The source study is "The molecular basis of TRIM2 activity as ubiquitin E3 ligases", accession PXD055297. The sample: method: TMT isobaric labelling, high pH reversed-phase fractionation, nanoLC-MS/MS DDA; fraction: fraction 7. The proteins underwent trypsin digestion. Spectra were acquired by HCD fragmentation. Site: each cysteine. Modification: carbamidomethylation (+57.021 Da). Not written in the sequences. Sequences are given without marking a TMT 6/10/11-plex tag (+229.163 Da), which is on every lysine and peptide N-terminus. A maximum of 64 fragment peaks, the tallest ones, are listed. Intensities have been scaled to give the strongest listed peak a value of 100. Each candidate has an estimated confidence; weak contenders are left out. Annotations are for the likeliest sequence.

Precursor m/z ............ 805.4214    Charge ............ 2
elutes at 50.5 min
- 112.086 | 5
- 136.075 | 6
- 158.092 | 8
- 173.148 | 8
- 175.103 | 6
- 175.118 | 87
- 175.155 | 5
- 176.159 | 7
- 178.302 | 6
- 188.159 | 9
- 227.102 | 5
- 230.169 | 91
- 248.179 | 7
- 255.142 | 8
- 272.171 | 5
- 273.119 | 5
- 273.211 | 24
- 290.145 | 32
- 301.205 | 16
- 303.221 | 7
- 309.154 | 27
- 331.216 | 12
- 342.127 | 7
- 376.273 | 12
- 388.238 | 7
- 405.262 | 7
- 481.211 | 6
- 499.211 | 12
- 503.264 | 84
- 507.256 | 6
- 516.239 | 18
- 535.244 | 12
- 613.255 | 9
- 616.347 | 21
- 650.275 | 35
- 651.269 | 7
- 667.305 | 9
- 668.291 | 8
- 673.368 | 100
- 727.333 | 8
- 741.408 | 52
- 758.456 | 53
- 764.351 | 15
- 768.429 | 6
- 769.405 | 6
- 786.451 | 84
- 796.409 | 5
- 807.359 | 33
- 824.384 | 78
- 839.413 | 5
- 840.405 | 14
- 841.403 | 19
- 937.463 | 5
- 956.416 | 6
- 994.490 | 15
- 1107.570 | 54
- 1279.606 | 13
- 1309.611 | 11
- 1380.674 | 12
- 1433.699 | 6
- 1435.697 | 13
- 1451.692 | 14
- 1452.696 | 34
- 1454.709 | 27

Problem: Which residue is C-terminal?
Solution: R (arginine).

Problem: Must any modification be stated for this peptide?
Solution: Negative.

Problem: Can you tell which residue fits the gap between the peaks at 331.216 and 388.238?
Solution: Here the gap is 57.022, a match for glycine (G) with its residue mass of 57.021.

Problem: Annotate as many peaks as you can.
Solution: y1 at 175.118 | y2 at 290.145 | y4 at 516.239 | y6 at 727.333 | y7 at 824.384 | y8 at 937.463 | y9 at 994.490 | y10 at 1107.570 | b1 at 331.216 | b2 at 388.238 | b3 at 503.264 | b4 at 616.347 | b5 at 673.368 | b6 at 786.451 | y1-NH3 at 158.092 | y2-NH3 at 273.119 | y4-NH3 at 499.211 | y5-NH3 at 613.255 | y7-NH3 at 807.359 | a1 at 303.221 | a6 at 758.456 | parent-H2O^2 at 796.409 | internal PE at 227.102 | internal PPN at 309.154 | internal PED at 342.127 | internal PPNPE at 535.244 | internal PPNPED at 650.275 | imm R-NH3 at 112.086 | tag ion at 230.169

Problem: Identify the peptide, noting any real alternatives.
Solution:
  TGDLGIPPNPEDR (confident, 99%)

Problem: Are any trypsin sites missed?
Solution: None were missed.

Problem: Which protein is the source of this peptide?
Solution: Splicing factor 1 (SF1, Q15637, Homo sapiens), residues 67 to 79; the same sequence is also encoded elsewhere (other genes: 1).

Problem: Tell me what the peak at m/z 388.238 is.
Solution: The peak at m/z 388.238 is assigned to b2, which represents the first 2 residues (TG), charge 1+.

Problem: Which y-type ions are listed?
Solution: y1, y2, y4, y6, y7, y8, y9 and y10.